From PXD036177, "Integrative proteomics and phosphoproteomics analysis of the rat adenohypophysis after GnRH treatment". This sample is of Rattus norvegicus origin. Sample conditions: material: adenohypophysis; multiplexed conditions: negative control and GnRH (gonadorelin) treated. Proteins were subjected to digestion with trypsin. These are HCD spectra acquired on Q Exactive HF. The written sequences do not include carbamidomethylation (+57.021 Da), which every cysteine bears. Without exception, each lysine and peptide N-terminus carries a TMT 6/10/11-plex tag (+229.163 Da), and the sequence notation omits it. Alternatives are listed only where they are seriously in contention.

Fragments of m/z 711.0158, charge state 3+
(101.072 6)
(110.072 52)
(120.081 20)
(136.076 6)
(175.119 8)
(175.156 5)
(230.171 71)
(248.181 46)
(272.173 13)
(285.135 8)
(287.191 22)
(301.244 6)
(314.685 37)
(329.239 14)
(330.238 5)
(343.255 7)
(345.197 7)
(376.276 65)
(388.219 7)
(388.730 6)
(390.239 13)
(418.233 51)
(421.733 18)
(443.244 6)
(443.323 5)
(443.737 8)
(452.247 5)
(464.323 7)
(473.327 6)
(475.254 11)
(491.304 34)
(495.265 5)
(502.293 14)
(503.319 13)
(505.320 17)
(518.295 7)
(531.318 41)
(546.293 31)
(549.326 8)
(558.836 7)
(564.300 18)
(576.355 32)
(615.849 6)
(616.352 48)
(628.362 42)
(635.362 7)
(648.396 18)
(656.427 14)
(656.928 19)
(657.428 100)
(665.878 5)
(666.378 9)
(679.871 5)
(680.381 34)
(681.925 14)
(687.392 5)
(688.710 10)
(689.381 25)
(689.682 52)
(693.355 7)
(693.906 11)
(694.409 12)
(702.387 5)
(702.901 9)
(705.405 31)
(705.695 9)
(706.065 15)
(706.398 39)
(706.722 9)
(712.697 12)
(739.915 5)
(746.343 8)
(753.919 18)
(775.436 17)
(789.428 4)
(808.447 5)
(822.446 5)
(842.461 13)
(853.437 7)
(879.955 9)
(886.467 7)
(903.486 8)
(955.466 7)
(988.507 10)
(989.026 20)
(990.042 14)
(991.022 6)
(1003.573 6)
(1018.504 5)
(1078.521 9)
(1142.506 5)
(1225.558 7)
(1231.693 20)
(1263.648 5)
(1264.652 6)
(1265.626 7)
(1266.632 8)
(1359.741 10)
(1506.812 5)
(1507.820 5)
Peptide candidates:
#1 LYEAM[Oxidation]CEFHEAEK: confident
Modifications: oxidation on M5; Chemical formula: C88[13C]8H145N19[15N]2O29S2; Calculated monoisotopic mass: 2130.0168 Da; Mass error: +4.1 ppm; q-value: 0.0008
What each peak is:
m/z 230.171: tag ion
m/z 376.276: y1
m/z 110.072: H immonium
m/z 689.682: precursor-CH4SO+++
m/z 706.398: b4
m/z 576.355: y3
m/z 705.405: y4
m/z 120.081: F immonium
m/z 421.733: y5++
m/z 505.320: y2
m/z 842.461: y5
m/z 343.255: b1
m/z 635.362: b3
m/z 853.437: b5
m/z 136.076: Y immonium
m/z 687.392: y4-H2O
m/z 495.265: y6++
m/z 1142.506: b7